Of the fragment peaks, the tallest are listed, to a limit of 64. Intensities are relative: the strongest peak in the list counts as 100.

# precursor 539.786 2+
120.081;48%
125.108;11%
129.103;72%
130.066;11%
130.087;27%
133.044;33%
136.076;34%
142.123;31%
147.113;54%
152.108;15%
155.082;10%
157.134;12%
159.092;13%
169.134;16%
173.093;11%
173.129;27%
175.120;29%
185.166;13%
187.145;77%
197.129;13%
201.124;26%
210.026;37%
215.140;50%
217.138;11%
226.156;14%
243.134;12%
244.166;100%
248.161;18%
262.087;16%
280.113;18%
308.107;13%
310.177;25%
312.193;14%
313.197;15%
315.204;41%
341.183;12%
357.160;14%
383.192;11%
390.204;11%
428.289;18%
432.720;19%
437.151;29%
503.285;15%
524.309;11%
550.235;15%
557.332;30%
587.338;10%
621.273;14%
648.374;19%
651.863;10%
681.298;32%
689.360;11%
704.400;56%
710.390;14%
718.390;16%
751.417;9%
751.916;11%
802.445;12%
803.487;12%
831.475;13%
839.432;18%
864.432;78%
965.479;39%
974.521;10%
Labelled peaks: 147.113: y1 | 244.166: y2 | 315.204: y3 | 428.289: y4 | 557.332: y5 | 704.400: y6 | 864.432: y7 | 432.720: y7++ | 965.479: y8 | 215.140: b2 | 129.103: y1-H2O | 130.087: y1-NH3 | 226.156: y2-H2O | 197.129: b2-H2O | 357.160: b3-H2O | 187.145: a2 | 243.134: internal EL | 262.087: internal TC(+57.02) | 280.113: internal C(+57.02)F-CO | 308.107: internal C(+57.02)F | 390.204: internal FEL | 437.151: internal C(+57.02)FE | 550.235: internal C(+57.02)FEL | 120.081: Imm-F | 133.044: Imm-C(cam)
Candidates, best first: {"LTC(+57.02)FELAPK": "99%"}
Matched intensity: 58% | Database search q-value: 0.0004 | Source protein: Gamma-interferon-inducible protein 16 (IFI16, Q16666) | Position in protein: 735-743 | Species: Homo sapiens | Observed mass: 1077.557 Da

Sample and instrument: Organism: Homo sapiens. Proteins were proteolysed with trypsin. Instrument used: Q Exactive. Fragmentation used: HCD.